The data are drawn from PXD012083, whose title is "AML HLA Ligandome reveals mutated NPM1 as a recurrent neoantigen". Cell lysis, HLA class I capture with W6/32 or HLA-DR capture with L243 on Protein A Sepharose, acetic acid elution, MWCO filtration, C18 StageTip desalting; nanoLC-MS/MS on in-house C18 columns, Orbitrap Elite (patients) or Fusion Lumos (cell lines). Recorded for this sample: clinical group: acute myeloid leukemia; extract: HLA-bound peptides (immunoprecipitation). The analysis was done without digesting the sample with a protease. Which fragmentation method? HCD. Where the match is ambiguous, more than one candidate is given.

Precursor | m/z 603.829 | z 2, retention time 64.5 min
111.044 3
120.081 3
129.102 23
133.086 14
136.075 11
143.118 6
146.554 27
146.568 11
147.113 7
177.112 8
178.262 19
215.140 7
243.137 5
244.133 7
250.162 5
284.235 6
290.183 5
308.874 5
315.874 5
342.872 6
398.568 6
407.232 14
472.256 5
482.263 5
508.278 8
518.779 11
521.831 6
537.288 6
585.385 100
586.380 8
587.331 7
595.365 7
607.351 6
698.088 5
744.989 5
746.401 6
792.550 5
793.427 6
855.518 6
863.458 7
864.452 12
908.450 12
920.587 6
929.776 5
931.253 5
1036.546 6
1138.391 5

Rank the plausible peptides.
1. GIKDWVTPYK - firm, 99%

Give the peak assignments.
y1-H2O 129.102, imm. Y 136.075, a2 143.118, y1 147.113, y3 407.232, y4 508.278, y8^2 518.779, y5 607.351, y6 793.427, y7 908.450, y8 1036.546

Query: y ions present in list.
y1, y3, y4, y5, y6, y7 and y8.

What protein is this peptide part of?
Anaphase-promoting complex subunit 5 (ANAPC5, Q9UJX4), residues 25 to 34.

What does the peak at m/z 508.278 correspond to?
The m/z 508.278 peak is y4, meaning the last 4 residues (TPYK), charge 1+.